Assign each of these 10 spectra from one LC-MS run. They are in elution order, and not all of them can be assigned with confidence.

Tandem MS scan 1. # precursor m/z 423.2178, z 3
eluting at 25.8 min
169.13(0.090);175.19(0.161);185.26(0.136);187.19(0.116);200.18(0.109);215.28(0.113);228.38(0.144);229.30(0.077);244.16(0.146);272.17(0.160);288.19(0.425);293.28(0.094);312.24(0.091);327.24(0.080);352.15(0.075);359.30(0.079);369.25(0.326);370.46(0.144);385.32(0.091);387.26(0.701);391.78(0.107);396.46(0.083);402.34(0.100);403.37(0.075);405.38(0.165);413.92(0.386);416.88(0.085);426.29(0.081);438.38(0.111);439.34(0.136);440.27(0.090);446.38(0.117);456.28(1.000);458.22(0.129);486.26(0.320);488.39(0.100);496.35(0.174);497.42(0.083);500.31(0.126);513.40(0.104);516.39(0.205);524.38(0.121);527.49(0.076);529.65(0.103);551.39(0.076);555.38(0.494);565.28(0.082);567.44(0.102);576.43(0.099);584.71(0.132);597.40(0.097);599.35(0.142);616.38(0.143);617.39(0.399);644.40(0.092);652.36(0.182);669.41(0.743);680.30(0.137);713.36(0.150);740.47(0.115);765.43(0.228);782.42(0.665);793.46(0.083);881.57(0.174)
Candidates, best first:
#1 VDD[+57.0215]VLNVSGHR (very weak)
#2 VD[+57.0215]DVLNVSGHR (very weak)
#3 [+57.0215]-VDDVLNVSGHR (very weak)
Interpreted peaks, taking the likeliest candidate: 175.19 = y(1), 187.19 = a(2), 312.24 = y(2), 359.30 = a(3), 369.25 = y(3), 387.26 = b(3), 391.78 = y(7)^2, 456.28 = y(4), 486.26 = b(4), 527.49 = y(9)^2, 555.38 = y(5), 599.35 = b(5), 669.41 = y(6), 713.36 = b(6), 782.42 = y(7), 881.57 = y(8)

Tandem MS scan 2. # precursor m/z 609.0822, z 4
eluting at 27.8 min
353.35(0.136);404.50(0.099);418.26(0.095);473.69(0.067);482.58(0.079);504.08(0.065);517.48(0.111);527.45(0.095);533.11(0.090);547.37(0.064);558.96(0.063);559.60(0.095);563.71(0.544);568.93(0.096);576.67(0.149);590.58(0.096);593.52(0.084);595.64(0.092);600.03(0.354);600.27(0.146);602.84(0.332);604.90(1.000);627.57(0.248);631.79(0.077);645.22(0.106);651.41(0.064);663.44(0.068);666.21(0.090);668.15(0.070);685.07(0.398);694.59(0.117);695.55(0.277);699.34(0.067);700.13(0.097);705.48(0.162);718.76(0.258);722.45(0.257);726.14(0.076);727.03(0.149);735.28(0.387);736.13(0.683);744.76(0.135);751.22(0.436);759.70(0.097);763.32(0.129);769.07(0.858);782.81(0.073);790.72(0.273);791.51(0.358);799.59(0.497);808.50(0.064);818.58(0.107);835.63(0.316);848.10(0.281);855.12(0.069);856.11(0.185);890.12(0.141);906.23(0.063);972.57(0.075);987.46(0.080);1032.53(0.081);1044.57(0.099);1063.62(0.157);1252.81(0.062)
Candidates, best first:
#1 KGLRPAVIQTDTFRPGAYDQAK picked at isotope +1 (strong)
Modifications: none | Monoisotopic mass: 2431.2972 Da | Intensity explained: 35% | Residues whose order the peaks leave open: G2-V7, T12-G16, A17-K22
Interpreted peaks: 418.26 = b(8)^2, 482.58 = b(9)^2, 533.11 = b(10)^2, 590.58 = b(11)^2, 627.57 = y(11)^2, 685.07 = y(12)^2, 694.59 = a(7), 695.55 = y(6), 705.48 = b(7)-NH3 or b(13)-H2O^2, 722.45 = b(7), 735.28 = y(13)^2, 769.07 = y(21)^3, 799.59 = y(14)^2, 818.58 = b(8)-NH3, 835.63 = b(8), 856.11 = y(15)^2, 987.46 = y(9)-H2O

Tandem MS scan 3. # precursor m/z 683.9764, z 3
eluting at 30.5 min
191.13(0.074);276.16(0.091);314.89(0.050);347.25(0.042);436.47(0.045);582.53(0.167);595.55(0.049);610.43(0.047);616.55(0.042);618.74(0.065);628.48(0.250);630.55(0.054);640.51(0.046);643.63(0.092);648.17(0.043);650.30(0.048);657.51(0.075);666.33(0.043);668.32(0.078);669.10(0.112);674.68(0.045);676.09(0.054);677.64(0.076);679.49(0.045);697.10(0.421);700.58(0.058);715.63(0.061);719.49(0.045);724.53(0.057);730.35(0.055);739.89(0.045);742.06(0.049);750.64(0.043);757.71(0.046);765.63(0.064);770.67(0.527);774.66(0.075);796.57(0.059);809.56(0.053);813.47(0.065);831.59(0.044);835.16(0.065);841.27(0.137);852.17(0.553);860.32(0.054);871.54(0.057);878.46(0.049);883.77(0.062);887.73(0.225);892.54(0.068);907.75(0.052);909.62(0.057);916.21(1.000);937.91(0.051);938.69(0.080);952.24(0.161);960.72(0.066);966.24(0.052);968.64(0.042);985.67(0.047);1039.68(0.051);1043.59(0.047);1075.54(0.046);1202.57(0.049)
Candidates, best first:
#1 SMGAYFGGDYEGADPTRVR picked at isotope +1 (very strong)
Modifications: none | Monoisotopic mass: 2047.9058 Da | Intensity explained: 55% | Residues whose order the peaks leave open: S1-M2, G7-D9, Y10-E11, G12-D14, P15-R19
Interpreted peaks: 191.13 = a(2), 276.16 = b(3), 347.25 = b(4), 582.53 = y(10)^2, 610.43 = y(5)-H2O, 628.48 = y(5), 657.51 = b(6), 697.10 = y(13)^2, 770.67 = y(14)^2, 796.57 = y(7)-H2O, 852.17 = y(15)^2, 871.54 = y(8), 887.73 = y(16)^2, 916.21 = y(17)^2

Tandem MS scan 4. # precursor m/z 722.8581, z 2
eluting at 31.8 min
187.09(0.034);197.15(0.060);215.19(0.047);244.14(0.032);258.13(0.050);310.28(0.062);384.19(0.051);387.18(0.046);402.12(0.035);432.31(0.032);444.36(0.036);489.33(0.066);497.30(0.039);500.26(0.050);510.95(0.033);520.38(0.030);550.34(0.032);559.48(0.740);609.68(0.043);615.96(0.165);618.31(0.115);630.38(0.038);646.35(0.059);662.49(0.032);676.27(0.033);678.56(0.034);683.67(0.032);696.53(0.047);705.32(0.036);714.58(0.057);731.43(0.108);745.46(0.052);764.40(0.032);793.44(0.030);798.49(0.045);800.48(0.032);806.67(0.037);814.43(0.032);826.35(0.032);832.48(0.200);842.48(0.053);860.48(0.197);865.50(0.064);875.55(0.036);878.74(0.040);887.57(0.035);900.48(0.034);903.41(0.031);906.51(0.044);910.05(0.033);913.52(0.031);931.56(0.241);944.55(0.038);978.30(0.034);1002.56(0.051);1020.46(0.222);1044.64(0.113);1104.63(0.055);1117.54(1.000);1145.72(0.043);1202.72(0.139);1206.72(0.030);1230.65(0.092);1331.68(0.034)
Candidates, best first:
#1 LTLPC[+57.0215]EIEGAE[+57.0215]R (moderate)
#2 LTLPC[+57.0215]EIE[+57.0215]GAER (very weak)
Interpreted peaks, taking the likeliest candidate: 197.15 = b(2)-H2O, 215.19 = b(2), 310.28 = b(3)-H2O, 432.31 = y(3), 489.33 = y(4), 510.95 = y(8)^2, 559.48 = y(9)^2, 615.96 = y(10)^2, 618.31 = y(5), 696.53 = b(6)-H2O, 731.43 = y(6), 842.48 = y(7)-H2O, 860.48 = y(7), 1002.56 = y(8)-H2O, 1020.46 = y(8), 1117.54 = y(9), 1230.65 = y(10), 1331.68 = y(11)

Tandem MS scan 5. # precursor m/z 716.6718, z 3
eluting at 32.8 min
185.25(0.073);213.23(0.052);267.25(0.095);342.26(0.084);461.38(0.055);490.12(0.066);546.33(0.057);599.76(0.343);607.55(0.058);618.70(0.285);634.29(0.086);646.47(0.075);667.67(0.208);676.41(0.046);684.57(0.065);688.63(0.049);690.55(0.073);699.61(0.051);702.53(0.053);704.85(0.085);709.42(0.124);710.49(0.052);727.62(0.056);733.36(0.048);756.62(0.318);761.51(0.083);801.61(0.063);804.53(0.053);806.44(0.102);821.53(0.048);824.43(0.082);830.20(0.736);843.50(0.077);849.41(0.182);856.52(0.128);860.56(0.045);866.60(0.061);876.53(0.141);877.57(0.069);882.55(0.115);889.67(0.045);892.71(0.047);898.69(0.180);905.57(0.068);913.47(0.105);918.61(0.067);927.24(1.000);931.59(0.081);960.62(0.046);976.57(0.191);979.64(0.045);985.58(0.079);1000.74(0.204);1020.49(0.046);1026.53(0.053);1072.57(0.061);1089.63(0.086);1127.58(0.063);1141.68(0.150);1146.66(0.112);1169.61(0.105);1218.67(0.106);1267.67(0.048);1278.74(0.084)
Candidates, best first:
#1 FFGHFGREPSEFYELER picked at isotope +1 (very strong)
Modifications: none | Monoisotopic mass: 2145.9908 Da | Intensity explained: 58% | Residues whose order the peaks leave open: G6-R7, E14-R17
Interpreted peaks: 267.25 = a(2), 490.12 = b(8)^2, 546.33 = y(4), 599.76 = y(14)^3, 618.70 = y(15)^3, 646.47 = b(11)^2, 667.67 = y(16)^3, 709.42 = y(5), 756.62 = y(12)^2, 801.61 = b(13)^2, 830.20 = y(13)^2, 849.41 = b(7), 856.52 = y(6), 898.69 = y(14)^2, 913.47 = b(15)-H2O^2, 927.24 = y(15)^2, 985.58 = y(7), 1000.74 = y(16)^2, 1072.57 = y(8), 1169.61 = y(9)

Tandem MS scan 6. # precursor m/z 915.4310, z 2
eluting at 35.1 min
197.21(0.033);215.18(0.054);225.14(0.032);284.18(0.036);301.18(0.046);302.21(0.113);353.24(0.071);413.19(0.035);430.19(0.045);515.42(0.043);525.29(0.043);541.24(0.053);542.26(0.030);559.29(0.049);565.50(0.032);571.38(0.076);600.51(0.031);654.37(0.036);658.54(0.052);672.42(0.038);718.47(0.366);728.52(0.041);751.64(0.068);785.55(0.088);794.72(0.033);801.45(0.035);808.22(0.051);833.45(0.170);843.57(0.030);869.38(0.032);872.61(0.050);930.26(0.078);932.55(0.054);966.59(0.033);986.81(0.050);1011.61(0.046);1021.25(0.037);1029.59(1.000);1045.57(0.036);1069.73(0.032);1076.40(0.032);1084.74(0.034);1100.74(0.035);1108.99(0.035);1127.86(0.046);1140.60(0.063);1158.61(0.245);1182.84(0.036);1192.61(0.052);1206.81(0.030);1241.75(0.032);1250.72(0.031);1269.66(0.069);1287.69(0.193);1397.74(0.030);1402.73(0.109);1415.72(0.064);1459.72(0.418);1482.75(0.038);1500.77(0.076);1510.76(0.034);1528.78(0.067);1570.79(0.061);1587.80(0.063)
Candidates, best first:
#1 E[+14.0157]VQGDEEPVDFRLPGE (strong)
Modifications: methylation on E1 | Monoisotopic mass: 1828.8479 Da | Intensity explained: 72% | Residues whose order the peaks leave open: E1-V2, P14-E16
Interpreted peaks: 215.18 = a(2), 225.14 = b(2)-H2O, 284.18 = y(3)-H2O, 302.21 = y(3), 353.24 = b(3)-H2O, 525.29 = b(5)-H2O, 571.38 = y(5), 654.37 = b(6)-H2O, 672.42 = b(6), 718.47 = y(6), 785.55 = y(14)-H2O^2, 801.45 = b(7), 833.45 = y(7), 932.55 = y(8), 1011.61 = y(9)-H2O, 1029.59 = y(9), 1140.60 = y(10)-H2O, 1158.61 = y(10), 1269.66 = y(11)-H2O, 1287.69 = y(11), 1397.74 = b(12)-H2O, 1402.73 = y(12), 1415.72 = b(12), 1459.72 = y(13), 1500.77 = a(13), 1510.76 = b(13)-H2O, 1528.78 = b(13), 1570.79 = y(14)-NH3, 1587.80 = y(14)

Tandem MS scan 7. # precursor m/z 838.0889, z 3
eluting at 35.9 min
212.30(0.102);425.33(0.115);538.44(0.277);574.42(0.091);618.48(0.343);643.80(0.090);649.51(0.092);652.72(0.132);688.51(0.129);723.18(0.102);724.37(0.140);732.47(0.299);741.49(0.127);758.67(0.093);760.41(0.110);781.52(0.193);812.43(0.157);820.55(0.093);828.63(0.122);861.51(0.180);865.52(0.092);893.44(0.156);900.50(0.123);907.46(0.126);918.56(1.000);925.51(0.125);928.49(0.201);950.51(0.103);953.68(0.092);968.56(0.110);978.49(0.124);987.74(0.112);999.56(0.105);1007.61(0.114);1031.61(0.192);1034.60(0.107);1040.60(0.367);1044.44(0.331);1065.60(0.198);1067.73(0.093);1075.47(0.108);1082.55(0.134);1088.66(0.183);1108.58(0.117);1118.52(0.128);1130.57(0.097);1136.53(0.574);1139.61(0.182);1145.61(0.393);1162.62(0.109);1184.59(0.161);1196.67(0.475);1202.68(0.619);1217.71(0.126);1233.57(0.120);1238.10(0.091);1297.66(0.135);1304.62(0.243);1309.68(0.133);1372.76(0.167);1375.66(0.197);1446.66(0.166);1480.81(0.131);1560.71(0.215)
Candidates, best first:
#1 KDGDPVEALDVGLGGGLGENPQFAR picked at isotope +1 (very strong)
Modifications: none | Monoisotopic mass: 2510.2401 Da | Intensity explained: 47% | Residues whose order the peaks leave open: K1-V6, E7-A8, P21-R25
Interpreted peaks: 618.48 = y(5), 649.51 = y(13)-H2O^2, 724.37 = b(7)-NH3, 732.47 = y(6), 812.43 = b(8), 861.51 = y(7), 900.50 = y(8)-H2O, 907.46 = b(9)-H2O, 918.56 = y(8), 925.51 = b(9), 950.51 = y(19)^2, 1031.61 = y(9), 1040.60 = b(10), 1088.66 = y(10), 1139.61 = b(11), 1145.61 = y(11), 1196.67 = b(12), 1202.68 = y(12), 1309.68 = b(13), 1372.76 = y(14), 1480.81 = b(16)

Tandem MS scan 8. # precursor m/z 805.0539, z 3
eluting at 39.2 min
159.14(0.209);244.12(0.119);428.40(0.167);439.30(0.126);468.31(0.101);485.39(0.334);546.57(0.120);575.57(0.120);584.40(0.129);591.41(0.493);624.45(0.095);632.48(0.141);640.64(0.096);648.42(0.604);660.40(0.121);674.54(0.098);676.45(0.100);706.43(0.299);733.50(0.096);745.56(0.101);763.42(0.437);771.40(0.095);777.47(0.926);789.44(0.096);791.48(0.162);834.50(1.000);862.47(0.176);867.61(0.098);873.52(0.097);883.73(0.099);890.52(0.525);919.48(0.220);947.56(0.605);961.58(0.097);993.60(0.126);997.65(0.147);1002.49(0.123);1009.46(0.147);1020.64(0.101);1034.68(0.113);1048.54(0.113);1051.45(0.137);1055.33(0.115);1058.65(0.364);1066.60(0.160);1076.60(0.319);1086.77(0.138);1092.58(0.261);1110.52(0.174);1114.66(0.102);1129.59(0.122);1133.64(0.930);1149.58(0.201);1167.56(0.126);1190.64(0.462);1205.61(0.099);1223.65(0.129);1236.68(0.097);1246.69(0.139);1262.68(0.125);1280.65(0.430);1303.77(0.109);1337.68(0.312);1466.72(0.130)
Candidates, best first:
#1 TEKGEMDAFTLGWIAD[+57.0215]YPGVR (weak)
Interpreted peaks: 159.14 = W immonium, 428.40 = y(4), 591.41 = y(5), 676.45 = b(6), 763.42 = y(6), 791.48 = b(7), 834.50 = y(7), 862.47 = b(8), 947.56 = y(8), 993.60 = b(17)^2, 1009.46 = b(9), 1110.52 = b(10), 1133.64 = y(9), 1190.64 = y(10), 1205.61 = b(11)-H2O, 1223.65 = b(11), 1262.68 = b(12)-H2O, 1280.65 = b(12), 1303.77 = y(11), 1466.72 = b(13)

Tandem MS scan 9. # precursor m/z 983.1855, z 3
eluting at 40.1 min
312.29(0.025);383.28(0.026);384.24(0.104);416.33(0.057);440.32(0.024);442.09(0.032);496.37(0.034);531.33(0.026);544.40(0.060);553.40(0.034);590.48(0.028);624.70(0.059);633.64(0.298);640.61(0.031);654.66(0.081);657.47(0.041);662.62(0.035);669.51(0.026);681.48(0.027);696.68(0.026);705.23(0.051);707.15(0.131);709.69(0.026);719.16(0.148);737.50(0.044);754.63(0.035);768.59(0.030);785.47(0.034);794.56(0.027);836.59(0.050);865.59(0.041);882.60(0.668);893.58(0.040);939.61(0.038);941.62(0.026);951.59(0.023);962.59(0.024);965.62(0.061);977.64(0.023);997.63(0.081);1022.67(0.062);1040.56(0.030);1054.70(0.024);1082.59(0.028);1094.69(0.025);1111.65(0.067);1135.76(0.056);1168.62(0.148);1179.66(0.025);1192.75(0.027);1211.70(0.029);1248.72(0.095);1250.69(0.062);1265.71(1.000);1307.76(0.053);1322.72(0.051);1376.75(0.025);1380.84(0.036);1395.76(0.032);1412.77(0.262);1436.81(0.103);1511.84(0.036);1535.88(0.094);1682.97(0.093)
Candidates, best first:
#1 APVDIKLVEGLD[+57.0215]EVFPGNDPQLQGALR (very weak)
#2 APVDIKLVEGLDE[+57.0215]VFPGNDPQLQGALR (very weak)
#3 [+57.0215]-APVDIKLVEGLDEVFPGNDPQLQGALR (very weak)
#4 APVD[+57.0215]IKLVEGLDEVFPGNDPQLQGALR (very weak)
Interpreted peaks, taking the likeliest candidate: 383.28 = b(4), 416.33 = y(4), 496.37 = b(5), 544.40 = y(5), 633.64 = y(12)^2, 654.66 = b(12)^2, 657.47 = y(6), 707.15 = y(13)^2, 719.16 = b(13)^2, 737.50 = b(7), 785.47 = y(7), 836.59 = b(8), 865.59 = y(8)-NH3, 882.60 = y(8), 965.62 = b(9), 997.63 = y(9), 1022.67 = b(10), 1094.69 = y(10)-NH3, 1111.65 = y(10), 1135.76 = b(11), 1168.62 = y(11), 1248.72 = y(12)-NH3, 1265.71 = y(12), 1307.76 = b(12), 1395.76 = y(13)-NH3, 1412.77 = y(13), 1436.81 = b(13), 1511.84 = y(14), 1535.88 = b(14), 1682.97 = b(15)

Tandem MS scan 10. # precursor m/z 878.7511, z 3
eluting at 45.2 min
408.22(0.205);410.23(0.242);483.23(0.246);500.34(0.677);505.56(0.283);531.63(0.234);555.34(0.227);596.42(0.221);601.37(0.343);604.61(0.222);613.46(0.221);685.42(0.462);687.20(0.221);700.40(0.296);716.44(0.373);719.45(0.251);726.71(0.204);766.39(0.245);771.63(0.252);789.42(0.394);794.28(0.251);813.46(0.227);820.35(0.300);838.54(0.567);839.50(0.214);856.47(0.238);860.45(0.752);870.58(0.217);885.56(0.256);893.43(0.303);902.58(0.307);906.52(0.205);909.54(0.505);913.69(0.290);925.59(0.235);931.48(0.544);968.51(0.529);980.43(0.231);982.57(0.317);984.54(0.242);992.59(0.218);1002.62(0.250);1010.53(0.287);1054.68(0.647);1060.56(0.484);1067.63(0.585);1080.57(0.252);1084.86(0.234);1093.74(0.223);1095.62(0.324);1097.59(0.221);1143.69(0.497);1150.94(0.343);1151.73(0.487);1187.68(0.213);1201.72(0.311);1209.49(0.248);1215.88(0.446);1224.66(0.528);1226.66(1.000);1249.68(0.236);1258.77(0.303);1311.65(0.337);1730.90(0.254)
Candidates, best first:
#1 DVHVFLQEVYEDVEAAADEVAER picked at isotope +1 (strong)
Modifications: none | Monoisotopic mass: 2632.2293 Da | Intensity explained: 18% | Residues whose order the peaks leave open: D1-E8, Y10-V13, A17-E19, V20-R23
Interpreted peaks: 700.40 = y(6)-H2O, 789.42 = y(7), 860.45 = y(8), 931.48 = y(9), 968.51 = b(8), 1060.56 = y(10), 1067.63 = b(9), 1080.57 = b(19)^2

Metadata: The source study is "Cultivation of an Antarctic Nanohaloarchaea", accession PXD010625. Cleaved with trypsin. The data come from Orbitrap Fusion Lumos. MS2 resolution: low (0.5 m/z tolerance).